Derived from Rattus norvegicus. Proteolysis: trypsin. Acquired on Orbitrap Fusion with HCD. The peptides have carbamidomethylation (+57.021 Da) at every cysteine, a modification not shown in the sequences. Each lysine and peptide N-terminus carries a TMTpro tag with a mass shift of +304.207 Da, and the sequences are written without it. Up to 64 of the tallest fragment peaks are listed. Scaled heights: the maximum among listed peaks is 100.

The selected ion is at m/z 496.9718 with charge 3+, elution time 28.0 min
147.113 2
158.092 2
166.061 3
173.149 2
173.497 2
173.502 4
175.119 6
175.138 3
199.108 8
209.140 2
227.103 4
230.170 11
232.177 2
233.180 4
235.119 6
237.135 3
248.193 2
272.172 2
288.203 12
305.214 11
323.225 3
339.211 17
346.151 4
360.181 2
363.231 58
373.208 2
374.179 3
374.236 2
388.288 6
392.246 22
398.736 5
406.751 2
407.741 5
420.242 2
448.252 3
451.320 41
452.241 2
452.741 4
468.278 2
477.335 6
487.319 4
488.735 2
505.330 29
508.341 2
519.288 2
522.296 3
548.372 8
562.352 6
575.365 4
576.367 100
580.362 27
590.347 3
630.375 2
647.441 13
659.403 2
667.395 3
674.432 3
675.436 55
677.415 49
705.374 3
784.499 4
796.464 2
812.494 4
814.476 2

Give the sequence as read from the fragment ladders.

The neutral mass of the precursor (m/z 496.9718, 3+) is 1487.894 Da.

The y series is read from the C-terminus and starts from water plus a proton (19.018):
y1 451.320: +432.302 = K(+304.21)
y2 580.362: +129.042 = E
y3 677.415: +97.053 = P
y4 814.476: +137.061 = H
Beyond the last y ion, up to the whole peptide (MH+): 674.42 = a gap, not read here

The b ions, taken from the N-terminus, build up from a proton (1.007):
b1 392.246: +391.239 = S with the terminal +304.21
b2 505.330: +113.084 = L/I
b3 576.367: +71.037 = A
b4 675.436: +99.069 = V
b5 812.494: +137.058 = H
End of the b ladder to MH+ - H2O: 658.40 = a gap, not read here

SIAVHPEK is the matched peptide, and its calculated mass is 1487.896 Da. These steps cannot tell L from I.

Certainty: 0.99
Peak identities: 199.108: int. PE-CO; 209.140: int. VH-CO; 227.103: int. PE; 235.119: int. HP; 237.135: int. VH; 305.214: intact tag; 339.211: y3^2; 392.246: b1; 398.736: y4-H2O^2; 406.751: b5^2; 407.741: y4^2; 451.320: y1; 477.335: a2; 487.319: b2-H2O; 505.330: b2; 548.372: a3; 562.352: y2-H2O; 576.367: b3; 580.362: y2; 647.441: a4; 659.403: y3-H2O; 675.436: b4; 677.415: y3; 784.499: a5; 796.464: y4-H2O; 812.494: b5; 814.476: y4